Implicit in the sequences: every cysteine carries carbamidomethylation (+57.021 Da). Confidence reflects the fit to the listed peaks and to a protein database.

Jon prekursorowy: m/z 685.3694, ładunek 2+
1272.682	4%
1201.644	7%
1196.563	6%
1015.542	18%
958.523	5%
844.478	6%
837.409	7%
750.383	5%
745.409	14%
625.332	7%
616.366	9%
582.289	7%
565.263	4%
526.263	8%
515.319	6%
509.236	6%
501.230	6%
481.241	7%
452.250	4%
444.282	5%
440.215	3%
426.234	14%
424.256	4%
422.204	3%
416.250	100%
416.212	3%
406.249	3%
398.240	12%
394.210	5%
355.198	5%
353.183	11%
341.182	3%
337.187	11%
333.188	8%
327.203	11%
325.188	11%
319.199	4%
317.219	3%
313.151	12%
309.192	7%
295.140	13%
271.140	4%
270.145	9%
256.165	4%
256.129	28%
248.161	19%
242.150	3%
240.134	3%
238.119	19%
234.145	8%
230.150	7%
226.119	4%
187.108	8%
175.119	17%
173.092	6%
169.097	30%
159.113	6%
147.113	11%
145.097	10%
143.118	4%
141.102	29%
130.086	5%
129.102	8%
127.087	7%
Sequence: PASVGNVETVPATK
Assignment confidence: 99%
Modified residues: none
Calculated mass: 1368.7249 Da
Backbone bonds with an ion: 13 of 13
Identified fragments: 129.102 = y1-H2O | 130.086 = y1-NH3 | 141.102 = a2 | 145.097 = internal-AT-CO | 147.113 = y1 | 159.113 = internal-SV-CO | 169.097 = b2 | 173.092 = internal-AT | 187.108 = internal-SV | 230.150 = y2-H2O | 238.119 = b3-H2O | 248.161 = y2 | 256.129 = b3 | 270.145 = internal-PAT | 271.140 = internal-VGN | 319.199 = y3 | 327.203 = a4 | 337.187 = b4-H2O | 355.198 = b4 | 394.210 = b5-H2O | 398.240 = y4-H2O | 416.250 = y4 | 509.236 = b6-NH3 | 515.319 = y5 | 526.263 = b6 | 616.366 = y6 | 625.332 = b7 | 745.409 = y7 | 837.409 = b9-H2O | 844.478 = y8 | 958.523 = y9 | 1015.542 = y10 | 1201.644 = y12 | 1272.682 = y13

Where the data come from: Sample organism: Homo sapiens. Experimental condition: clinical group: histologically normal; time: fetal; material: brain; extract: basic reversed-phase peptide fractionation; method: basic reversed-phase fractionation, LTQ Orbitrap Elite; fraction: 09. Fragment ions were generated by HCD.